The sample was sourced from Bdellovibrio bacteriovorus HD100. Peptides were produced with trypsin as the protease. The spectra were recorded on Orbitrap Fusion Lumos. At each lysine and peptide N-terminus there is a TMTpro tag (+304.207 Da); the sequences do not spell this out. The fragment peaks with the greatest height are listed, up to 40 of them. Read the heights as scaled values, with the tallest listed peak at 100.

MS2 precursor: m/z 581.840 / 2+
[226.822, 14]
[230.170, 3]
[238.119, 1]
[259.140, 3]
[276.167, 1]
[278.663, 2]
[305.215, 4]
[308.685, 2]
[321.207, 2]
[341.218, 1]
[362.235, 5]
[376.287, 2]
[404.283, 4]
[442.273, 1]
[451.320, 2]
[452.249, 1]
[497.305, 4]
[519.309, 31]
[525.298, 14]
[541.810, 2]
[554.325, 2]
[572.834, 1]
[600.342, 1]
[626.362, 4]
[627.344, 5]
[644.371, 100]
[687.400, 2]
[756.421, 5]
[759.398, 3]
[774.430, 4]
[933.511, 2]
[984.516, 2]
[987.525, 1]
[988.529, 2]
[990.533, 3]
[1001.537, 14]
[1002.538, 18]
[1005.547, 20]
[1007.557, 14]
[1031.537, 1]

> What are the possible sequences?
VDPASITR [0.98]

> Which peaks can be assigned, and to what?
644.371 y6, 519.309 b2, 627.344 y6-NH3, 756.421 b5-H2O, 404.283 b1, 774.430 b5, 626.362 y6-H2O, 305.215 tag ion, 259.140 y2-NH3, 759.398 y7, 687.400 b4, 376.287 a1, 572.834 parent-H2O++, 276.167 y2

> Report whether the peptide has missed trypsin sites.
Missed sites: 0.

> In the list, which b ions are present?
b1, b2, b4 and b5.

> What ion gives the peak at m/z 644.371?
m/z 644.371 is identified as y6, representing the last 6 residues (PASITR), charge 1+.